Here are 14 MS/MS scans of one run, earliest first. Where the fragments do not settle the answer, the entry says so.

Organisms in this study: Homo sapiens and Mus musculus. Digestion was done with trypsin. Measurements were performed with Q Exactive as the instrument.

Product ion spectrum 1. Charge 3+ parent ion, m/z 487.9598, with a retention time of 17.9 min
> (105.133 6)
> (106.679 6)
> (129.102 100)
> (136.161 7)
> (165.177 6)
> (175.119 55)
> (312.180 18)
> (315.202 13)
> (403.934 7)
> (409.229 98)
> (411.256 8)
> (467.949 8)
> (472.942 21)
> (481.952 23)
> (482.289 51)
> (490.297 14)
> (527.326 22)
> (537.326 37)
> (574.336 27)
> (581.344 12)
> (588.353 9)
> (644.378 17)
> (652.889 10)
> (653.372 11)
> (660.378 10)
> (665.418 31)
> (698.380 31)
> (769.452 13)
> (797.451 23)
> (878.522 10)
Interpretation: K(+28.03)SAPATGGVKKPHR (possible, 50%) or (+28.03)-KSAPATGGVKKPHR (unlikely, 35%)
Same sequence; the site is what is uncertain.
Fragment matches for the first candidate:
- y1, 175.119
- y2, 312.180
- b3, 315.202
- y3, 409.229
- y7++, 411.256
- precursor-H2O+++, 481.952
- precursor-NH3+++, 482.289
- y9++, 490.297
- b11++, 527.326
- y4, 537.326
- y11++, 574.336
- b13++, 644.378
- y13++, 653.372
- y5, 665.418
- b8, 698.380
- a9, 769.452
- b9, 797.451
- y8, 878.522

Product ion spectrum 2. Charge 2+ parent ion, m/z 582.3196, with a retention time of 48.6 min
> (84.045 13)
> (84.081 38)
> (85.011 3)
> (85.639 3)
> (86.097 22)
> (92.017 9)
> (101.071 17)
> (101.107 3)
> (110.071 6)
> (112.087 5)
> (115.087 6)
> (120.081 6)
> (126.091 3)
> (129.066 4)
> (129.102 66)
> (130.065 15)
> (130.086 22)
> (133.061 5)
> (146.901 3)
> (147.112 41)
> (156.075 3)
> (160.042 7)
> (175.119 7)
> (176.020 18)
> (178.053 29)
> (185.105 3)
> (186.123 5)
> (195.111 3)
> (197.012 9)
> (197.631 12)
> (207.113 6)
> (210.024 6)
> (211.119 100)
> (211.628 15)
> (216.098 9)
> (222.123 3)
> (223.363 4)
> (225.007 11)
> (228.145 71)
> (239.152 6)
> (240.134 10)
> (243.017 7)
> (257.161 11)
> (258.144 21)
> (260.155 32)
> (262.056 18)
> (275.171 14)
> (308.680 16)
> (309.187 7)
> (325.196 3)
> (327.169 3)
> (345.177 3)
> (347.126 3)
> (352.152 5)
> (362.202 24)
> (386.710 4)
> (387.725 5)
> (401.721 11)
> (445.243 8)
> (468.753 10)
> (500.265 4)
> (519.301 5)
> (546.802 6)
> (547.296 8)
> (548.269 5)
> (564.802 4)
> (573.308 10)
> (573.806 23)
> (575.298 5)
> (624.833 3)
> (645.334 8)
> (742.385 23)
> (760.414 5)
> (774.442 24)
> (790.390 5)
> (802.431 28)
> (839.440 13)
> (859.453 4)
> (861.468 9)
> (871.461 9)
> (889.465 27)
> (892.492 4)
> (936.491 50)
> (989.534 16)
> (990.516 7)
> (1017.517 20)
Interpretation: ARPPPPWSQK (confident, 99%)
Monoisotopic mass: 1162.6247 Da
Residues whose order the peaks leave open: none
Fragment matches:
- immonium Q-NH3, 84.045
- immonium K-NH3, 84.081
- immonium Q, 101.071
- immonium K, 101.107
- immonium R-NH3, 112.087
- y1-H2O, 129.102
- y1-NH3, 130.086
- y1, 147.112
- int. PP, 195.111
- b2-NH3, 211.119
- int. SQ, 216.098
- b2, 228.145
- y2-H2O, 257.161
- y2-NH3, 258.144
- b5++, 260.155
- y2, 275.171
- b6++, 308.680
- b3, 325.196
- y3-NH3, 345.177
- y3, 362.202
- b7++, 401.721
- y8++, 468.753
- b9-H2O++, 500.265
- b5, 519.301
- y9++, 546.802
- precursor-H2O++, 573.308
- precursor-NH3++, 573.806
- int. PPPPW, 575.298
- y5, 645.334
- y6, 742.385
- a7, 774.442
- b7, 802.431
- y7, 839.440
- a8, 861.468
- b8-H2O, 871.461
- b8, 889.465
- y8, 936.491
- a9, 989.534
- b9, 1017.517

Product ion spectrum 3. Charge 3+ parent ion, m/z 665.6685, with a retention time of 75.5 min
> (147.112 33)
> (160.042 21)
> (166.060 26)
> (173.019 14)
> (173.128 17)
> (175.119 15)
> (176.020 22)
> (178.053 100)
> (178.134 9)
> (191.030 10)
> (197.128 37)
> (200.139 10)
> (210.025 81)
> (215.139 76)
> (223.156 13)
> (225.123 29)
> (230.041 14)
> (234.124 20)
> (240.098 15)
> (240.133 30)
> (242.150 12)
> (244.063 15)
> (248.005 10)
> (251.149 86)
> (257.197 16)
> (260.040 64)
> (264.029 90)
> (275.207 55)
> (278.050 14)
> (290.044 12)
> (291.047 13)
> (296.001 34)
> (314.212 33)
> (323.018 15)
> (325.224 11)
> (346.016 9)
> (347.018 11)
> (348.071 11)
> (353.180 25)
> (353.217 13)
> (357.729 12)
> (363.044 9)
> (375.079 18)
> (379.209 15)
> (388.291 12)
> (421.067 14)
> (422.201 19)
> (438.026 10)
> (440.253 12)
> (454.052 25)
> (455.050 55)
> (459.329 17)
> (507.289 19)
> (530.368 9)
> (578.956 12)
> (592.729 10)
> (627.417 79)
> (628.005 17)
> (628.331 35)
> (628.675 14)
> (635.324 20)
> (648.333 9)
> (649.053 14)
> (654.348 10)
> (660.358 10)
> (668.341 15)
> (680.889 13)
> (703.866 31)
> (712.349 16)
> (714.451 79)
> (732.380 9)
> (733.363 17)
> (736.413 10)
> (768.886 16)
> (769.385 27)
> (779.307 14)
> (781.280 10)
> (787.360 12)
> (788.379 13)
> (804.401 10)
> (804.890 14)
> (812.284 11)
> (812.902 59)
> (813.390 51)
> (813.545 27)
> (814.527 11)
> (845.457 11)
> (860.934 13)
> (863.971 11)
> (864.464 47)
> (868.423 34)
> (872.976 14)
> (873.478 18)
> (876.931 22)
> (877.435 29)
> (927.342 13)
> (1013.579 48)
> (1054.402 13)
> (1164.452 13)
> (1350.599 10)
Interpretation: ELQSMADQEQVSPAAIKK with a sodium ion in place of a proton (+21.982 Da) (unlocalised) (probable, 90%)
Fragment matches:
- y1, 147.112
- a2, 215.139
- b2-H2O, 225.123
- int. PAA, 240.133
- y2-H2O, 257.197
- y2, 275.207
- y6++, 314.212
- b3-H2O, 353.180
- int. PAAI, 353.217
- y7++, 357.729
- y3, 388.291
- y4, 459.329
- y5, 530.368
- y6, 627.417
- y12++, 668.341
- y13++, 703.866
- y7, 714.451
- y14++, 769.385
- y15++, 812.902
- y16-NH3++, 868.423
- y16++, 876.931
- y16++ M+1, 877.435
- b9, 1054.402
- b10-H2O, 1164.452

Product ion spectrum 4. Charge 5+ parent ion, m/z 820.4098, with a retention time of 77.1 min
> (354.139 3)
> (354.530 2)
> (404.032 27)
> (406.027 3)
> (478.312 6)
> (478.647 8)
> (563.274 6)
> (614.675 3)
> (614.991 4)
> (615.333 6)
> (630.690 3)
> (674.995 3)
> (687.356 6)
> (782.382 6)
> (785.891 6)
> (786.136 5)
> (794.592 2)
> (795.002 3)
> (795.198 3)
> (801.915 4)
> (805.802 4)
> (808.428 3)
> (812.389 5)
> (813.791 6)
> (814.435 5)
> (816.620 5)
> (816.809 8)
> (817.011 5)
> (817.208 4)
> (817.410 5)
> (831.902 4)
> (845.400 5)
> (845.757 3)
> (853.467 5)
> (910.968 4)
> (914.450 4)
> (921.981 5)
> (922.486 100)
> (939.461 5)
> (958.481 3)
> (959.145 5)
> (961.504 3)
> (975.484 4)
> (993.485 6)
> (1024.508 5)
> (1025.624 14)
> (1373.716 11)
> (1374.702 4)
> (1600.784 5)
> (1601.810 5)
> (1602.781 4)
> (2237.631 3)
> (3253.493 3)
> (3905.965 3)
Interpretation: KSEHLSVRPQTALEEN(+0.98)ETQKEVPQDQHLEAPADQSK (unlikely, 30%)
Fragment matches:
- y14++, 782.382
- precursor-H2O^5, 816.809
- precursor-NH3^5, 817.011
- precursor-NH3^5 M+1, 817.208
- precursor-NH3^5 M+2, 817.410
- y15++, 831.902
- y8, 845.400
- b22+++, 845.757
- b16++, 910.968
- y9, 958.481
- b25+++, 959.145
- b17++, 975.484
- y18++, 1024.508

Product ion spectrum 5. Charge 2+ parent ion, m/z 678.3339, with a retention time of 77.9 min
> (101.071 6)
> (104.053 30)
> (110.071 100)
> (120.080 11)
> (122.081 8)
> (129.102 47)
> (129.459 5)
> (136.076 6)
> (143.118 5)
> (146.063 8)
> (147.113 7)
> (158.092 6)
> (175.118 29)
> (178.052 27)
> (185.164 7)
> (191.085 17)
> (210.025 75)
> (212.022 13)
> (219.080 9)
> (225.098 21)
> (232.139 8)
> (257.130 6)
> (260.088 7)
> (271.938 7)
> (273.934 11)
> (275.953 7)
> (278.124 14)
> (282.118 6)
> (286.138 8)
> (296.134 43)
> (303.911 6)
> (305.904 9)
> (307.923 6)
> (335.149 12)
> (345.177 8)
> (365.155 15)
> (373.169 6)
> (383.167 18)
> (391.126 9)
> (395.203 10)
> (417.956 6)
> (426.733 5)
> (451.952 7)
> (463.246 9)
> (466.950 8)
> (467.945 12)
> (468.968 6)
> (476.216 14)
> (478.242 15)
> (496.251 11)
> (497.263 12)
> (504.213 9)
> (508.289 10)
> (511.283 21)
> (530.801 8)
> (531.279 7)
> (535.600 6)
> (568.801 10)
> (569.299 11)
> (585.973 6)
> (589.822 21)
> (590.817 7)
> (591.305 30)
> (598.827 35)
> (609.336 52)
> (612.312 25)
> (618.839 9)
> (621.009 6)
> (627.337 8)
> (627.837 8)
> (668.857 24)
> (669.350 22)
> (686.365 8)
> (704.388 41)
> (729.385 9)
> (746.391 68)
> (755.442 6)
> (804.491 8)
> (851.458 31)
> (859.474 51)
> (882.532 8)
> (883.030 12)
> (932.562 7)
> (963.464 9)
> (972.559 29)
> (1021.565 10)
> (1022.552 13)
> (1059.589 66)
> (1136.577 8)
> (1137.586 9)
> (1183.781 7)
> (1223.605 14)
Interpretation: MSDGLFLQKC(+57.02)R with an M+1 precursor (confident, 99%)
Monoisotopic mass: 1353.6533 Da
Residues whose order the peaks leave open: none
Fragment matches:
- immonium Q, 101.071
- immonium M, 104.053
- immonium F, 120.080
- y1-NH3, 158.092
- y1, 175.118
- a2, 191.085
- b2, 219.080
- int. SDG, 260.088
- int. DGL, 286.138
- y2, 335.149
- int. SDGL, 373.169
- b4, 391.126
- y3, 463.246
- a5, 476.216
- b5, 504.213
- y8++, 511.283
- y9++, 568.801
- y9++ M+1, 569.299
- y4, 591.305
- y10++, 612.312
- y5, 704.388
- y6, 851.458
- y8, 1021.565
- y9, 1136.577
- y9 M+1, 1137.586
- y10, 1223.605

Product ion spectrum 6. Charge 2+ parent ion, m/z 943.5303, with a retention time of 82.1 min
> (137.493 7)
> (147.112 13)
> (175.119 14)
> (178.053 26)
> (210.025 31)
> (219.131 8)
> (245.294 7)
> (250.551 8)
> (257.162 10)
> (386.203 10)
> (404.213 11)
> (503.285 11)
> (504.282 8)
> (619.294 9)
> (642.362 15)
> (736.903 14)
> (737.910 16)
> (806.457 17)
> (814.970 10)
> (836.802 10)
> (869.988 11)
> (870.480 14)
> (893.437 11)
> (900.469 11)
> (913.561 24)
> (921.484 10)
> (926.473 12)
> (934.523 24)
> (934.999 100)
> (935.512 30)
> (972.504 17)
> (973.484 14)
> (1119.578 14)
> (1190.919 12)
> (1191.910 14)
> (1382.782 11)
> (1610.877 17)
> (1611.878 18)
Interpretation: RSPVKVVFPSGEVVEQK with an M+1 precursor (probable, 90%)
Monoisotopic mass: 1884.0469 Da
Residues whose order the peaks leave open: R1-V7, P9-E12
Fragment matches:
- y1, 147.112
- y2-H2O, 257.162
- y3-H2O, 386.203
- y3, 404.213
- y4, 503.285
- b12++, 642.362
- b16++, 869.988
- b8, 913.561
- precursor-NH3++, 934.523
- y9, 972.504
- y10, 1119.578
- b13, 1382.782
- b15, 1610.877
- b15 M+1, 1611.878

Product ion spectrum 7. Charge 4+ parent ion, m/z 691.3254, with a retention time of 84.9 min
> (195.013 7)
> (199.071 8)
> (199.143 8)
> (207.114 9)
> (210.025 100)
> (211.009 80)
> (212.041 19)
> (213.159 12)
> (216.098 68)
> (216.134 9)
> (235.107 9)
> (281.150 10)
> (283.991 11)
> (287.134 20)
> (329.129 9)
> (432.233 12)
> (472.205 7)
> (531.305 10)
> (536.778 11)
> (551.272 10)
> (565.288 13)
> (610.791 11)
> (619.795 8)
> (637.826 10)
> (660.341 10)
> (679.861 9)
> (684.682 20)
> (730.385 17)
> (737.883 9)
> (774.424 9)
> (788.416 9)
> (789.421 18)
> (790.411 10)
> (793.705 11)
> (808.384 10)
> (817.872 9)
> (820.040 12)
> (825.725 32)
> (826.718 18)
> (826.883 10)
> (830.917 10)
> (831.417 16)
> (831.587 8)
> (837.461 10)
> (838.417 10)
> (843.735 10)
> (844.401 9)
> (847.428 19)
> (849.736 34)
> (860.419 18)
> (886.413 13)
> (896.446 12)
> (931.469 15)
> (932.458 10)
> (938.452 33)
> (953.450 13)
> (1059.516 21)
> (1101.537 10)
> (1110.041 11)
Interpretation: SQAPC(+57.02)ANKDEADLSSKQAAEEVWAR with an M+1 precursor (possible, 50%) or SQAPC(+57.02)AN(+0.98)KDEADLSSKQAAEEVWAR (unlikely, 30%)
Either deamidation, or the instrument picked a heavier isotope.
Fragment matches for the first candidate:
- b2-NH3, 199.071
- b2, 216.098
- b3, 287.134
- int. APC(+57.02), 329.129
- y3, 432.233
- y4, 531.305
- y11++, 637.826
- y5, 660.341
- y13++, 737.883
- y22+++, 825.725
- y15++, 830.917
- y15++ M+1, 831.417
- y7, 860.419
- y8, 931.469
- y9, 1059.516

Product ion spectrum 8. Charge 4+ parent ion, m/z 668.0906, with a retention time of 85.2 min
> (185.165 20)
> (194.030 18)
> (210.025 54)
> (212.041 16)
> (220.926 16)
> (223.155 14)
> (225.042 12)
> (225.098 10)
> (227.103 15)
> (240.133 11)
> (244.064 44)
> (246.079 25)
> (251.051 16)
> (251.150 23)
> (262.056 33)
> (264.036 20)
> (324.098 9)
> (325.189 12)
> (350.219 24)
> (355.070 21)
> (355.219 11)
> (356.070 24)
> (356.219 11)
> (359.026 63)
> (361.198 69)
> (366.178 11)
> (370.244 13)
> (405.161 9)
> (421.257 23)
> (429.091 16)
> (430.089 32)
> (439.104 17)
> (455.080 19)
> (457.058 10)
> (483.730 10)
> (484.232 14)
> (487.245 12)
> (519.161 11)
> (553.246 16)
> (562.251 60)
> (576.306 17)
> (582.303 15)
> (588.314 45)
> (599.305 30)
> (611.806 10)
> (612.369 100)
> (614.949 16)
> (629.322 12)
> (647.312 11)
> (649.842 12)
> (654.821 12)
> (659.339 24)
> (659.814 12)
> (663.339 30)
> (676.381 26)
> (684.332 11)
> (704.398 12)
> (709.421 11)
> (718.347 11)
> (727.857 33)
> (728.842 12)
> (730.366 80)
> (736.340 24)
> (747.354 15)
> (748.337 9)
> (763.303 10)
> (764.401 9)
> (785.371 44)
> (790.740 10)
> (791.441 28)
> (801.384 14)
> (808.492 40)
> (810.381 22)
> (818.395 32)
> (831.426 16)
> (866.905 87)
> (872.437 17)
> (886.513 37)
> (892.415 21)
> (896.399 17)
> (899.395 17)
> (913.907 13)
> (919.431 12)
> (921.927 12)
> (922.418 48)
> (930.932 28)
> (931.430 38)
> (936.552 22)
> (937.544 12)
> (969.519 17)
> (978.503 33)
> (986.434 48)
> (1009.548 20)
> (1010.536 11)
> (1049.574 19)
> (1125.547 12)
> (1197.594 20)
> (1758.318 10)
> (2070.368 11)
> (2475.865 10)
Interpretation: AVLHPTGPLYC(+57.02)PEEKEMKPAC(+57.02)IK with an M+1 precursor (probable, 90%)
Monoisotopic mass: 2667.3223 Da
Residues whose order the peaks leave open: A1-H4, P5-G7, P8-L9, P12-E13, E14-K18, P19-K23
Fragment matches:
- b4, 421.257
- y12+++, 487.245
- y5, 588.314
- precursor-H2O++++, 663.339
- b7, 676.381
- b13++, 718.347
- y12++, 730.366
- y13-H2O++, 801.384
- y13++, 810.381
- b9, 886.513
- b10, 1049.574

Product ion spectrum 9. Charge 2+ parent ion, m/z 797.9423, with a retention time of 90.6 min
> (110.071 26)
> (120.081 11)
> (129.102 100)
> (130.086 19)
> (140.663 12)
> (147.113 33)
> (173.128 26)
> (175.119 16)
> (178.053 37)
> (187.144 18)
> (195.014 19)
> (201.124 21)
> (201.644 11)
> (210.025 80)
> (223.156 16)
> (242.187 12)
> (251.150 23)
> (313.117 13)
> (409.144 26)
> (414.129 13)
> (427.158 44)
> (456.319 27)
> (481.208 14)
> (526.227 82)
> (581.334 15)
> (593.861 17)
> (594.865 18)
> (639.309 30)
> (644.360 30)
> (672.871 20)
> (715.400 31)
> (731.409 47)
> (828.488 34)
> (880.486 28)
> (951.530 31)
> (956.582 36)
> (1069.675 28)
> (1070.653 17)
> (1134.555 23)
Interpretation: GN(-17.03)GTNVIKIAPETAVK (possible, 55%) or GNGTN(-17.03)VIKIAPETAVK (unlikely, 15%)
Same sequence; the site is what is uncertain.
Fragment matches for the first candidate:
- y1-H2O, 129.102
- y1-NH3, 130.086
- y1, 147.113
- int. IK, 242.187
- b4, 313.117
- b5-H2O, 409.144
- b5, 427.158
- b6, 526.227
- b7, 639.309
- y6, 644.360
- y7, 715.400
- y8, 828.488
- b9, 880.486
- b10, 951.530
- y9, 956.582
- y10, 1069.675

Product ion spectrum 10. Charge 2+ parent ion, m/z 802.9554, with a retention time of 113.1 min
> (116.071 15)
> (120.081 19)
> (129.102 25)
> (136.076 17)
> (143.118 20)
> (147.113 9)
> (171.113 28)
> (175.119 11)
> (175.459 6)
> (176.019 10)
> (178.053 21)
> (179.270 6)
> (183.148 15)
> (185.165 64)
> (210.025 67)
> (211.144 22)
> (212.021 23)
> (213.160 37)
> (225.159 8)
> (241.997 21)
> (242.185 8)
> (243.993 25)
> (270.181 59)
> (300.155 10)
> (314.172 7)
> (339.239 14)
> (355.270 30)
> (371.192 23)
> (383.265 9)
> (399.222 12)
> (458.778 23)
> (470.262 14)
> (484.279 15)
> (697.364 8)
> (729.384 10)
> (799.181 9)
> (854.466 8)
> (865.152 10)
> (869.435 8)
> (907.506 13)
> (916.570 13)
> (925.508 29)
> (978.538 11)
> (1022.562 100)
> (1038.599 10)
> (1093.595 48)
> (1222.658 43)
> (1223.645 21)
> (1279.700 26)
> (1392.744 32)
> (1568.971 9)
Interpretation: LVGLEAPSVREQPLP (confident, 99%)
Monoisotopic mass: 1603.8934 Da
Residues whose order the peaks leave open: L1-V2, S8-Q12, P13-L14
Fragment matches:
- y1, 116.071
- int. GL-CO, 143.118
- int. GL, 171.113
- a2, 185.165
- y2-H2O, 211.144
- b2, 213.160
- a3, 242.185
- b3, 270.181
- int. GLE, 300.155
- int. LEA, 314.172
- a4, 355.270
- int. GLEA, 371.192
- b4, 383.265
- int. VGLE, 399.222
- int. PSVREQ, 697.364
- y8-H2O, 907.506
- y8, 925.508
- y9, 1022.562
- y10, 1093.595
- b12, 1279.700
- y13, 1392.744

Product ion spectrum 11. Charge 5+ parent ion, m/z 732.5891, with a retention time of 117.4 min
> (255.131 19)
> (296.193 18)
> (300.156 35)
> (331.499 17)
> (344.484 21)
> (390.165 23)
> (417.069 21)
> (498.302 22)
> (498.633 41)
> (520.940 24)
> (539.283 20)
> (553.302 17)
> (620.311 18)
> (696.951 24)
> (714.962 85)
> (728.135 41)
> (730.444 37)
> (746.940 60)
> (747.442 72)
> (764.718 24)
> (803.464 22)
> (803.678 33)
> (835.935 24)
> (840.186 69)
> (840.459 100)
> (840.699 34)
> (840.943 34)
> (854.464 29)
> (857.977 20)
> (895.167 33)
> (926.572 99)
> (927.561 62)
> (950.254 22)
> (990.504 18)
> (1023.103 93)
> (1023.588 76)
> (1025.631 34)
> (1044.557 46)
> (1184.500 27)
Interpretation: DALPEYSTFDVNMKPVVQEPNQKVPVNELKVK with an M+3 precursor (possible, 55%)
Fragment matches:
- b3, 300.156
- int. PEY, 390.165
- y13+++, 498.302
- y13+++ M+1, 498.633
- int. PVVQE, 553.302
- y6, 730.444
- y13++, 746.940
- y13++ M+1, 747.442
- y8, 926.572
- y18++, 1023.103
- y9, 1025.631

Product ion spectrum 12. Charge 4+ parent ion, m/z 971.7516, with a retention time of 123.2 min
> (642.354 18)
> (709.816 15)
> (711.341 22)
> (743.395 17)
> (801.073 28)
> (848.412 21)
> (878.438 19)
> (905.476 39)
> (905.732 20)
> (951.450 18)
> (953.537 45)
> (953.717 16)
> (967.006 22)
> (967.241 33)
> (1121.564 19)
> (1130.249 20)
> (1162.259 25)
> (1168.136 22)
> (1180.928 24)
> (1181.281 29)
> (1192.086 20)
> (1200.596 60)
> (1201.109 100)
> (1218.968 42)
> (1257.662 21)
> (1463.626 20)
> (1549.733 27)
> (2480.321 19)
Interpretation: QTLGPGTEQQGSHLNPEQLRLDVTTQTPLTPEQLR with an M+1 precursor (unlikely, 35%) or QTLGPGTEQQGSHLN(+0.98)PEQLRLDVTTQTPLTPEQLR (unlikely, 15%)
Either deamidation, or the instrument picked a heavier isotope.
Fragment matches for the first candidate:
- y5, 642.354
- y6, 743.395
- y8, 953.537
- precursor-H2O++++, 967.006
- precursor-NH3++++, 967.241
- y20++, 1168.136
- y32+++, 1180.928
- b22-NH3++, 1192.086
- b22++, 1200.596

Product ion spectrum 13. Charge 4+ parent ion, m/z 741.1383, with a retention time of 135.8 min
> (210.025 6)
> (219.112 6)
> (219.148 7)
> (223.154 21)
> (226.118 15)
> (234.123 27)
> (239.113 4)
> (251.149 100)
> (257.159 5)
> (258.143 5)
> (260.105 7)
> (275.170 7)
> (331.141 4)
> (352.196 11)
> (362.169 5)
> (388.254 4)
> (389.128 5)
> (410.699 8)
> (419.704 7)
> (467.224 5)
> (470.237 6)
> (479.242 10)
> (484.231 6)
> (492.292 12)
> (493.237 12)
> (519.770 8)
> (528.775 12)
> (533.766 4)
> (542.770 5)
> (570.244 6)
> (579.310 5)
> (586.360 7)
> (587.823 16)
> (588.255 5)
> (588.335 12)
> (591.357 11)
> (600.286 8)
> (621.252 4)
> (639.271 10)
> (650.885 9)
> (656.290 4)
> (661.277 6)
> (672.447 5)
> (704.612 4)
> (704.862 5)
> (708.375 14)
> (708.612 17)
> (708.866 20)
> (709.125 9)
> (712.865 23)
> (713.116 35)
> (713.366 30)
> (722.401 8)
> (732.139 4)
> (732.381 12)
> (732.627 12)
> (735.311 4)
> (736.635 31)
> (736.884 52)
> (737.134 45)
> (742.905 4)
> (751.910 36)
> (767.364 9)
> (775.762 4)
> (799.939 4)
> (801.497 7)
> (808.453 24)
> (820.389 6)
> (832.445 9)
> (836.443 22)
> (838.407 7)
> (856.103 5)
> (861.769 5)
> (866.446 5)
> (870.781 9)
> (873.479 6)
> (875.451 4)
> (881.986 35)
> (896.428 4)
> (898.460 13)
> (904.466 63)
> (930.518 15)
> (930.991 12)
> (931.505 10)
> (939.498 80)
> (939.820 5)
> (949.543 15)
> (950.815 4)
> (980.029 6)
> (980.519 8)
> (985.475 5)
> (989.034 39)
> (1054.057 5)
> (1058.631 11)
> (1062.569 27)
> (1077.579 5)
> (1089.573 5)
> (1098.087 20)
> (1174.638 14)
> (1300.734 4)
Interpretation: not identified

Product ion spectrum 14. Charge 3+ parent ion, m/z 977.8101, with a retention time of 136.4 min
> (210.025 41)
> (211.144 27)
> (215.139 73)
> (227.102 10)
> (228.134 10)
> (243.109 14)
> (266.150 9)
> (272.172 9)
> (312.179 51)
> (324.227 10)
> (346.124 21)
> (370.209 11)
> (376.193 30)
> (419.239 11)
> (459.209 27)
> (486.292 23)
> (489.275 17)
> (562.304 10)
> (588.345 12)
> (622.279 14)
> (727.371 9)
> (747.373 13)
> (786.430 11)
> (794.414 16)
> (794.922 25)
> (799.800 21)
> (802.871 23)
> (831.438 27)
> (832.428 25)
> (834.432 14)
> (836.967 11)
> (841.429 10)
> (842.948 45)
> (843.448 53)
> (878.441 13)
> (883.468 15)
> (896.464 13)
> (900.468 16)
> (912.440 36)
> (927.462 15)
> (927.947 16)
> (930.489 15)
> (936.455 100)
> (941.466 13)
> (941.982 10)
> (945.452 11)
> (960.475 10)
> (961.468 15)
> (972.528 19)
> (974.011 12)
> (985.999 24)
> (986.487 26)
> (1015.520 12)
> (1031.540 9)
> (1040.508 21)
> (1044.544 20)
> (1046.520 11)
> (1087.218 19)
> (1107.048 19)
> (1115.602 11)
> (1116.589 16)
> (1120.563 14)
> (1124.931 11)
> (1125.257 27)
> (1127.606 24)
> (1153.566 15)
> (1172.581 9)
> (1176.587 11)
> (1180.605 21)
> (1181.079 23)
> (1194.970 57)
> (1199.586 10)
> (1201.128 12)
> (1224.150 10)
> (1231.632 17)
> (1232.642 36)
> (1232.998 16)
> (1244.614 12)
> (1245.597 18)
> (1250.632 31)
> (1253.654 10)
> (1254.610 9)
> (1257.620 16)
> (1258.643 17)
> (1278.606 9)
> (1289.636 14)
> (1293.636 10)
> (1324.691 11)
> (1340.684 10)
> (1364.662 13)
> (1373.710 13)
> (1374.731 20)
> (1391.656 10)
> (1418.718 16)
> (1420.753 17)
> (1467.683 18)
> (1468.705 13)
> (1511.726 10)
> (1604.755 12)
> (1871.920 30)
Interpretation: LTEDLFNQVPGIHCNPLQGAMYAFPR (confident, 99%)
Monoisotopic mass: 2930.4208 Da
Residues whose order the peaks leave open: L1-T2, E3-D4, L5-F6, N7-Q8, P10-I12, G19-A23, P25-R26
Fragment matches:
- b2, 215.139
- y2, 272.172
- int. TED, 346.124
- int. LQGA, 370.209
- y3, 419.239
- b4, 459.209
- int. PGIHCN, 622.279
- y14++, 802.871
- y8, 912.440
- y17-NH3++, 927.947
- y17++, 936.455
- b8, 961.468
- y18++, 985.999
- y9, 1040.508
- y20++, 1107.048
- y10, 1153.566
- y11, 1250.632
- y12, 1364.662
- y13, 1467.683
- y14, 1604.755
- y17, 1871.920